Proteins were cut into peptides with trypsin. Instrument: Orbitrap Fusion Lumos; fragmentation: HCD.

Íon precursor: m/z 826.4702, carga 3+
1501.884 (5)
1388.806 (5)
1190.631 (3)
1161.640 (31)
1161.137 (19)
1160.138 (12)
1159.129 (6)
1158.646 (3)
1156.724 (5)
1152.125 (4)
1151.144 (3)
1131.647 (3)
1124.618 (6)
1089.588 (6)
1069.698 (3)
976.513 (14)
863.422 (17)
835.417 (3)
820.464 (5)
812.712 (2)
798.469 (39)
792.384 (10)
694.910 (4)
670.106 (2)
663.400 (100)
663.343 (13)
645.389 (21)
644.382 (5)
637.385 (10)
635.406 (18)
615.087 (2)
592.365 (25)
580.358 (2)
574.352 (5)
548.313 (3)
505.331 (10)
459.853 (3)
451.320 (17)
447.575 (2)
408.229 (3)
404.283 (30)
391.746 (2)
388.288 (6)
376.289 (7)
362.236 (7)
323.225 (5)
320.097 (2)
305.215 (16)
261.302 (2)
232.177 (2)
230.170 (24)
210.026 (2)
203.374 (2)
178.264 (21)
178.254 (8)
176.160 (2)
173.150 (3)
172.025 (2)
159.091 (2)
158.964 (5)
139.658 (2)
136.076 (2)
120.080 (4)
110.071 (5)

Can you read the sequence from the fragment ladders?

The precursor appears at m/z 826.4702 with charge 3+; its neutral mass is 2476.389 Da.

y ladder (C-terminus first), start = water + proton (19.018):
y1 451.320: +432.302 = K(+304.21)
y2 580.358: +129.038 = E
y3 637.385: +57.027 = G
y4 1069.698: +432.313 = K(+304.21)
y5 1156.724: +87.026 = S
y7 1388.806: +232.082 = maybe M + T; order not shown
y8 1501.884: +113.078 = L/I
The whole peptide (MH+) lies 975.51 above the last y ion, matching a gap (residues unknown)

Reading from the N-terminal end, the b series starts at a proton (1.007):
b1 362.236: +361.229 = G with the terminal +304.21
b2 548.313: +186.077 = W
b3 663.343: +115.030 = D
b4 792.384: +129.041 = E
b5 863.422: +71.038 = A
b6 976.513: +113.091 = L/I
b7 1089.588: +113.075 = L/I
b8 1190.631: +101.043 = T

Joining the ladders at b 1190.631 and y 1156.724: 131.05 = M

We match the spectrum to (+304.21)-GWDEALLTMSK(+304.21)GEK(+304.21), calculated mass 2476.382 Da. The masses do not tell L from I, so that choice is not read from the ladders.

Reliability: 0.99
Fragment annotation: 159.09 (imm W), 305.22 (cleaved tag), 362.24 (b1), 451.32 (y1), 548.31 (b2), 580.36 (y2), 637.39 (y3), 644.38 (y6(2+)), 663.34 (b3), 694.91 (y7(2+)), 792.38 (b4), 820.46 (parent-H2O(3+)), 863.42 (b5), 976.51 (b6), 1069.70 (y4), 1089.59 (b7), 1156.72 (y5), 1190.63 (b8), 1388.81 (y7), 1501.88 (y8)